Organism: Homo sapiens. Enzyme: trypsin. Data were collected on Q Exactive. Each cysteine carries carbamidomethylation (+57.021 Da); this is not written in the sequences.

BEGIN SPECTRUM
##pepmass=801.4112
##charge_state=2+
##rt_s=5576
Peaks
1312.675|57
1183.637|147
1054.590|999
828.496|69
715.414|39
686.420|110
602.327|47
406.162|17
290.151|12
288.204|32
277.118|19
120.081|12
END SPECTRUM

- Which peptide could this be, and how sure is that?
  AAFEEPELLAQDIR
Match confidence: 99%

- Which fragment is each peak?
  120.081 → immonium F
277.118 → internal FE
288.204 → y(2)+
290.151 → b(3)+
406.162 → internal FEE
602.327 → y(5)+
715.414 → y(6)+
828.496 → y(7)+
1054.590 → y(9)+
1183.637 → y(10)+
1312.675 → y(11)+

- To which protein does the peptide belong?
  Epoxide hydrolase 1 (EPHX1, P07099), residues 433 to 446.

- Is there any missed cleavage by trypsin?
  Count: 0.

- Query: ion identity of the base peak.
  The annotation at m/z 1054.590 is y(9)+, which stands for the last 9 residues (PELLAQDIR), charge 1+.